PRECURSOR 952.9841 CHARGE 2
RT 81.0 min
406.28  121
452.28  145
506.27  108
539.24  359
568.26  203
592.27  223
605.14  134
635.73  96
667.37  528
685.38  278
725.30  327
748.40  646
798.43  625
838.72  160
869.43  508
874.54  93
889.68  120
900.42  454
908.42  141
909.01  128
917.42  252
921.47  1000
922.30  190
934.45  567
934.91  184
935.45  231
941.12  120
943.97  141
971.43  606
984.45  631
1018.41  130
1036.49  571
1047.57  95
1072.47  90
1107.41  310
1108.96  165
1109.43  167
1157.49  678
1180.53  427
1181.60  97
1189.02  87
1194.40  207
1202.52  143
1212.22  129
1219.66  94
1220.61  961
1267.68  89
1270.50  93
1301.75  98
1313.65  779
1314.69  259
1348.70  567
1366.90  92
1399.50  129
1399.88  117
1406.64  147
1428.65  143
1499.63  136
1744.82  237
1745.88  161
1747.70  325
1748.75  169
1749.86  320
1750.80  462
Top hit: [+304.2071]-TADTYDADLEFLAR (confident)
PTMs: a TMTpro tag on the N-terminus; Chemical formula: C78[13C]7H130N18[15N]2O29; Calculated mass: 1903.9488 Da; Cleavages seen: 7 of 13; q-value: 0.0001; Protein: Helicase-like (KY5_6034, A0A291QHH6); Protein positions: 668-681; Taxon: Streptomyces formicae; Order not shown by the fragments: T4-D6, A7-D8, F11-R14
Peaks accounted for: 1313.65 y11, 1157.49 b8, 748.40 y6, 971.43 b6, 934.45 y8, 1314.69 y11 M+1, 917.42 y8-NH3, 592.27 b3, 1428.65 y12, 943.97 precursor-H2O++, 1499.63 y13, 1399.50 b10, 406.28 b1, 506.27 y4, 1270.50 b9

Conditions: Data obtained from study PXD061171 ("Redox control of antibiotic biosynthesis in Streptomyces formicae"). The sample was prepared from Streptomyces formicae. Conditions of this sample: material: whole-cell biomass; medium: SFM agar; time: 5 days growth. The protein sample was treated with trypsin for digestion. Fragmentation was carried out by CID, with Orbitrap Eclipse as the instrument. Fragment m/z values are accurate only to about 0.5.